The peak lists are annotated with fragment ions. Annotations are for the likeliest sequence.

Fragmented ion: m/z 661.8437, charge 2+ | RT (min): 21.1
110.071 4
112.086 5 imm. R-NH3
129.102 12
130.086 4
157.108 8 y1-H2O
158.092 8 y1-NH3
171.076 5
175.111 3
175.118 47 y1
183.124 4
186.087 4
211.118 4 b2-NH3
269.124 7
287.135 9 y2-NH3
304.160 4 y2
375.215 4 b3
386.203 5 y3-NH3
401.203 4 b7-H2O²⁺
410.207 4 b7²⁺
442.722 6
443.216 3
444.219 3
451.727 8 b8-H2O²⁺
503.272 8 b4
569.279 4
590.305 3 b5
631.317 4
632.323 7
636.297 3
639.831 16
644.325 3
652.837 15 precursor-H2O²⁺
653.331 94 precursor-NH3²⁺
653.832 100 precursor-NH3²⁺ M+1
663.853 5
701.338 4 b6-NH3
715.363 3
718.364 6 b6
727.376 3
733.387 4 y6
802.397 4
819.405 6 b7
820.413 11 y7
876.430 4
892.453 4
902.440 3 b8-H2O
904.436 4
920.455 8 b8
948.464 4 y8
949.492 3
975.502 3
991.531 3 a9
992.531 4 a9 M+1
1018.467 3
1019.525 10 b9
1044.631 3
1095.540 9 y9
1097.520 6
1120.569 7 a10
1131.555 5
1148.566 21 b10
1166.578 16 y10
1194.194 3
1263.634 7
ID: RAFQSQTTVER - 0.99
PTMs: none; Precursor mass error: -0.8 ppm; Bonds covered: 10 of 10; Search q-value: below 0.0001; Species: Prevotella intermedia; Measured neutral mass: 1321.673 Da; Order not shown by the fragments: none

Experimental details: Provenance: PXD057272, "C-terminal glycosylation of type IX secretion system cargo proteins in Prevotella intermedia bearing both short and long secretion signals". Species sampled: Prevotella intermedia ATCC 25611 = DSM 20706. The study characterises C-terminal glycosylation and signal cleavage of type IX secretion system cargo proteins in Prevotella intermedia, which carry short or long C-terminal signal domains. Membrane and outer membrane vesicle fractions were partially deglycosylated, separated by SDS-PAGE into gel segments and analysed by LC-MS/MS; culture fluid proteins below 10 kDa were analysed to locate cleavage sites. Sample details: strain: ATCC 25611; medium: brain-heart infusion and tryptic soy broth with hemin, vitamin K and cysteine; time: 24 h growth. Proteolysis: trypsin. What were the spectra measured on? Orbitrap Fusion Lumos.